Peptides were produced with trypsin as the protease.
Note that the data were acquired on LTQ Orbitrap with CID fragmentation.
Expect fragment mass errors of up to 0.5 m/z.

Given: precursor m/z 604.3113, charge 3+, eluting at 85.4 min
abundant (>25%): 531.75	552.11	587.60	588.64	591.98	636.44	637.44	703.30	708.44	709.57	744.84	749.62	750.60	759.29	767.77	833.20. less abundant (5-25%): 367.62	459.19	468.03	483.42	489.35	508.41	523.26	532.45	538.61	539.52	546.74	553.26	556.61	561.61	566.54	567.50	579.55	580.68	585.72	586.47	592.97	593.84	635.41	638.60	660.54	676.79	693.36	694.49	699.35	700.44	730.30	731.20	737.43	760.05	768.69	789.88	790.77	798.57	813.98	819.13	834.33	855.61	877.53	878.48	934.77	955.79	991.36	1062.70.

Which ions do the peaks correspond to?
468.03 = y8 2+, 508.41 = y4, 531.75 = b10 2+, 635.41 = b6, 636.44 = y5, 703.30 = b13 2+, 749.62 = y6, 750.60 = y6 isotope, 767.77 = y14 2+ or b14-H2O 2+, 833.20 = b15 2+, 877.53 = b8, 934.77 = y8, 1062.70 = b10

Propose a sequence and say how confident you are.
LYGDDALENALQTFIK [confident, 99%]

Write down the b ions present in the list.
b6, b8, b10, b13 and b15.

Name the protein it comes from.
Exportin-7 (Xpo7, Q9EPK7), residues 855 to 870.

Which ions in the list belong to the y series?
y4, y5, y6 and y8.

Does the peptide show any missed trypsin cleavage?
None.